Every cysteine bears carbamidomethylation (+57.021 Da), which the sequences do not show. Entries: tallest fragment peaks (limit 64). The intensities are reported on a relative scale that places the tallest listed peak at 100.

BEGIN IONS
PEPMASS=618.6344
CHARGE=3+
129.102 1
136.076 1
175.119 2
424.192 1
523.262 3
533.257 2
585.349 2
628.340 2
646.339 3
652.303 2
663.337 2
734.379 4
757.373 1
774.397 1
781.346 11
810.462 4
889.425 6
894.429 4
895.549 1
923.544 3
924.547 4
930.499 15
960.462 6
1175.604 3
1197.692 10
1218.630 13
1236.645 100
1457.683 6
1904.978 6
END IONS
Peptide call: HSQAVEELADQLEQT[Formyl]K (very likely)
Modifications: formylation on T15 | Matched intensity: 19% | Bonds covered: 9 of 15 | Taxon: Mus musculus | Precursor neutral mass: 1852.881 Da | Order taken from the database: H1-A4, E13-K16
Fragment ions:
y4	533.257
y5	646.339
y6	774.397
y7	889.425
y8	960.462
b4	424.192
b5	523.262
b6	652.303
b7	781.346
b8	894.429
y1-H2O	129.102
y6-NH3	757.373

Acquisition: Organism: Mus musculus. Experimental condition: material: CD4+ effector T cells; extract: Strep-Tactin affinity purification of PD-1 complexes. Digestion of the proteins employed trypsin. Recorded on Orbitrap Fusion Lumos. These are deconvoluted peaks, so an ion of higher charge, the precursor included, can appear at its 1+ m/z.